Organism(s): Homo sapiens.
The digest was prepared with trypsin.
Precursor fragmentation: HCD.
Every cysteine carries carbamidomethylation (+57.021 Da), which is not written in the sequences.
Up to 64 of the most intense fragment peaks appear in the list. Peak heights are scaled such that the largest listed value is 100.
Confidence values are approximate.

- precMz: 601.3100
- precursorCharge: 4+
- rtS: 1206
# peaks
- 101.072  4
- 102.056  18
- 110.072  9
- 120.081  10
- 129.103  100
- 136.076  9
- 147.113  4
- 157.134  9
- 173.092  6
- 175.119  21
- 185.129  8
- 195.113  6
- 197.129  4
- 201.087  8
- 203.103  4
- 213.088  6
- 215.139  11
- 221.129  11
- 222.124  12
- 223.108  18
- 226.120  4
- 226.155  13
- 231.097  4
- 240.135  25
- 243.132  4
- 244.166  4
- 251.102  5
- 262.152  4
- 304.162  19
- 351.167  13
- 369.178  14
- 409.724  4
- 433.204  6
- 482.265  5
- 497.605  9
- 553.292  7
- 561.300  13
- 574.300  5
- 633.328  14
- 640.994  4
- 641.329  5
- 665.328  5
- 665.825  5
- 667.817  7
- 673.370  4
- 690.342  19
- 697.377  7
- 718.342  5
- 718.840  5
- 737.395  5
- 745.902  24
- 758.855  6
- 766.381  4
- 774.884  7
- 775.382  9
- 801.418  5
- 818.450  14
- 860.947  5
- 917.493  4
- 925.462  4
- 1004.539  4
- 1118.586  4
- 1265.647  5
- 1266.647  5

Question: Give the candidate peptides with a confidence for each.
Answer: (-17.03)-QKELAETEPKFNSVKEKEER (confident, 99%)

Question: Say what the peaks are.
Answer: 101.072: imm Q, 102.056: imm E, 120.081: imm F, 157.134: internal LA-CO, 173.092: internal AE-CO, 175.119: y(1), 185.129: internal LA, 201.087: internal AE, 203.103: internal ET-CO, 213.088: internal ET-H2O, 215.139: internal EL-CO, 222.124: b(2)-H2O, 223.108: b(2)-NH3, 226.155: internal PK, 231.097: internal ET, 240.135: b(2), 243.132: internal EL, 304.162: y(2), 351.167: b(3)-H2O, 369.178: b(3), 409.724: y(6) 2+, 433.204: y(3), 482.265: b(4), 497.605: y(12) 3+, 561.300: y(4), 574.300: y(14) 3+, 633.328: y(10) 2+, 640.994: y(16) 3+, 641.329: y(16) 3+ isotope, 673.370: internal PKFNSV, 690.342: y(5), 697.377: y(11) 2+, 737.395: y(12)-NH3 2+, 745.902: y(12) 2+, 801.418: y(6)-NH3, 860.947: y(14) 2+, 925.462: y(15) 2+, 1004.539: y(8), 1118.586: y(9), 1265.647: y(10), 1266.647: b(11)-H2O